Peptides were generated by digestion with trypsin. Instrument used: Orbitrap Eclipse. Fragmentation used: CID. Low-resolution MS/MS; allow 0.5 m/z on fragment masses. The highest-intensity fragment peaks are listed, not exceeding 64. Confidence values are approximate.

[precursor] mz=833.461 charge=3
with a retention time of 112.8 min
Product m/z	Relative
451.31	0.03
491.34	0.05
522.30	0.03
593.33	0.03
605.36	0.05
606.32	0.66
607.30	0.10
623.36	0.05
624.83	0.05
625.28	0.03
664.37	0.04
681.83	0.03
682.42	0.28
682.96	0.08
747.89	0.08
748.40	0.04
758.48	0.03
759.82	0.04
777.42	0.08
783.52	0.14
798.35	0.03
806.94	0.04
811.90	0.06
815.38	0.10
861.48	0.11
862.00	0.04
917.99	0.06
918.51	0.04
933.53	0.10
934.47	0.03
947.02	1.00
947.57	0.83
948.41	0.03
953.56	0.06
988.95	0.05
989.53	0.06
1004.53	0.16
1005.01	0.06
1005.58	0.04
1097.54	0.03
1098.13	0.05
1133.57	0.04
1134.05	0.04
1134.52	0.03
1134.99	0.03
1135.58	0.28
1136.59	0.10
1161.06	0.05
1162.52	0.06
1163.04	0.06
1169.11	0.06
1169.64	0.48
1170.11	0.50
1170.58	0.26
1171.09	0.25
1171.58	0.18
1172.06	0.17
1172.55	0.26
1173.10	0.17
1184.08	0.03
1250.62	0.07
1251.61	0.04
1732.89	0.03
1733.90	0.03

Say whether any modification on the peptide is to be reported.
Yes, it has a TMTpro tag on the N-terminus and a TMTpro tag on K5.

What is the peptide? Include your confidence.
1. [TMTpro]-WDPLK[TMTpro]DMAGVLAAFAER (99%)

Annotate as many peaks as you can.
491.34 [b_1]; 522.30 [y_4]; 593.33 [y_5]; 606.32 [b_2]; 607.30 [b_2 isotope]; 624.83 [b_5++]; 664.37 [y_6]; 682.42 [b_6++]; 747.89 [b_7++]; 777.42 [y_7]; 783.52 [b_8++]; 798.35 [b_4-H2O]; 811.90 [b_9++]; 861.48 [b_10++]; 917.99 [b_11++]; 933.53 [y_9]; 934.47 [y_9 isotope]; 947.02 [y_15++]; 953.56 [b_12++]; 1005.01 [y_16++]; 1098.13 [b_15++]; 1135.58 [y_11]; 1136.59 [y_11 isotope]; 1250.62 [y_12]; 1251.61 [y_12 isotope]

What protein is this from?
Trehalose synthase (KY5_0700, A0A291Q2I5), residues 256 to 272.

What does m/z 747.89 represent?
What appears at m/z 747.89 is b_7++, namely the first 7 residues (WDPLKDM), charge 2+.

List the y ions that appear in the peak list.
y4, y5, y6, y7, y9, y11, y12, y15 and y16.